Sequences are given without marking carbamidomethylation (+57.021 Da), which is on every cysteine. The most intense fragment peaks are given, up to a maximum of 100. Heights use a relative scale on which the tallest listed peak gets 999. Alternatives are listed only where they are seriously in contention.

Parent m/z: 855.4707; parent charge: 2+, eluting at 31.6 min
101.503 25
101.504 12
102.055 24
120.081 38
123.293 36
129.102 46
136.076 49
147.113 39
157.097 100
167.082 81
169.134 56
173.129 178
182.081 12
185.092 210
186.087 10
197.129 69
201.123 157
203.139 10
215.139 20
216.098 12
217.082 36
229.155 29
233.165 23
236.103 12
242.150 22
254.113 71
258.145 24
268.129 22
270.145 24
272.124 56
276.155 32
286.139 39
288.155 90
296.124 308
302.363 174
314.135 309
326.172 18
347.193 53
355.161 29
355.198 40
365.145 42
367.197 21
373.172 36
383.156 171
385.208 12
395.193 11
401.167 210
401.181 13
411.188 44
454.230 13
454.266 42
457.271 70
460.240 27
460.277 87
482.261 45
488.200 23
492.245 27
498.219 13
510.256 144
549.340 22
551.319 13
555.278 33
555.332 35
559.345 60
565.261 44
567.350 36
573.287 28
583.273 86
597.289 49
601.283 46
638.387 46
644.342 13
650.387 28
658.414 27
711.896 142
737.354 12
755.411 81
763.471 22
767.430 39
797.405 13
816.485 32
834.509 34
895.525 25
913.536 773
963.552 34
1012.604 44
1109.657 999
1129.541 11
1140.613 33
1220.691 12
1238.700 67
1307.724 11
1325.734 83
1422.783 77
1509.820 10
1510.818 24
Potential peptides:
#1 SISPSEPVPGTVVLAEK (high, 99%)
Mods: none | Error: +1.2 ppm | Matched intensity: 79% | Bonds covered: 14 of 16 | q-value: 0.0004 | Neutral mass: 1708.927 Da | Order not shown by the fragments: S1-I2, G10-T11
Marked peaks:
m/z 147.11: y1
m/z 276.16: y2
m/z 347.19: y3
m/z 460.28: y4
m/z 559.35: y5
m/z 658.41: y6
m/z 816.49: y8
m/z 913.54: y9
m/z 457.27: y9++
m/z 1012.60: y10
m/z 1109.66: y11
m/z 555.33: y11++
m/z 1238.70: y12
m/z 1325.73: y13
m/z 1422.78: y14
m/z 711.90: y14++
m/z 1509.82: y15
m/z 755.41: y15++
m/z 201.12: b2
m/z 288.16: b3
m/z 385.21: b4
m/z 601.28: b6
m/z 797.41: b8
m/z 129.10: y1-H2O
m/z 258.15: y2-H2O
m/z 895.53: y9-H2O
m/z 1220.69: y12-H2O
m/z 1307.72: y13-H2O
m/z 270.15: b3-H2O
m/z 367.20: b4-H2O
m/z 454.23: b5-H2O
m/z 583.27: b6-H2O
m/z 173.13: a2
m/z 573.29: a6
m/z 157.10: int. SP-CO
m/z 167.08: int. SP-H2O
m/z 169.13: int. PV-CO
m/z 185.09: int. SP
m/z 197.13: int. PV
m/z 217.08: int. SE
m/z 254.11: int. SPS-H2O
m/z 272.12: int. SPS
m/z 296.12: int. PSE-H2O
m/z 314.14: int. PSE
m/z 326.17: int. EPV
m/z 355.20: int. VPGT
m/z 401.17: int. SPSE
m/z 411.19: int. PSEP
m/z 454.27: int. PGTVV
m/z 510.26: int. PSEPV
m/z 551.32: int. PVPGTV
m/z 567.35: int. PGTVVL
m/z 102.06: imm(E)

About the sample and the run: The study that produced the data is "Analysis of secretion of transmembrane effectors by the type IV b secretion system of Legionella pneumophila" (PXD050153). Sampled organism(s): Legionella pneumophila. Protein digestion was performed with trypsin. MS instrument: Q Exactive | fragmentation: HCD.